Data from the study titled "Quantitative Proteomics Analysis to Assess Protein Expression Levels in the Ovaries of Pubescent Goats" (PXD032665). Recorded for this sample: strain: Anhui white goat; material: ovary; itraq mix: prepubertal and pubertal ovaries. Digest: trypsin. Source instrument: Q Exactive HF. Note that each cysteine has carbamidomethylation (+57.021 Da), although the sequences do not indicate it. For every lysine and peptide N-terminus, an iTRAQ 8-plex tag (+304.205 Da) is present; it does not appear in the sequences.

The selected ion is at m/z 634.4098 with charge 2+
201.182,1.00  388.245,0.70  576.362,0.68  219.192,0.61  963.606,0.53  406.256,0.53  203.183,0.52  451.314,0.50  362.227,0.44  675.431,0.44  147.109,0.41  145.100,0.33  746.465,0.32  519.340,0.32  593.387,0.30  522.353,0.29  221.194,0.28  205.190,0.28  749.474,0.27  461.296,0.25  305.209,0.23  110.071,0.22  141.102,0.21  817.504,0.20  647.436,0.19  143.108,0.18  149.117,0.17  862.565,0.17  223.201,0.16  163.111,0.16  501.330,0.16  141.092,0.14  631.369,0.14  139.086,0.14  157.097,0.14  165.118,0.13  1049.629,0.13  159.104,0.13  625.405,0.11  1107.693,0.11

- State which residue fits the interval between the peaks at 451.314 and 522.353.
  Here the gap is 71.039, a match for alanine (A) with its residue mass of 71.037.

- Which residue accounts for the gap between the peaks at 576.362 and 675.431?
  The match is valine (V): gap 99.069, residue mass 99.068.

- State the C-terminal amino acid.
  Lysine, written K.

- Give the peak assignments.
  451.31	y1 +K
522.35	y2 +A
593.39	y3 +A
749.47	y5 +GV
862.57	y6 +I
406.26	b1 +T
519.34	b2 +I
576.36	b3 +G
675.43	b4 +V
746.47	b5 +A
817.50	b6 +A
501.33	b2-H2O
647.44	a4
625.41	prec-H2O 2+
305.21	tag ion

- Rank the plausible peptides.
  TIGVAAK (0.99)

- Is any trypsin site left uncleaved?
  No site was missed.

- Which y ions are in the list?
  y1, y2, y3, y5 and y6.

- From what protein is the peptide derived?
  Heat shock protein 105 kDa (A0A8C2NL81), residues 49 to 55 (shared; other genes: 2).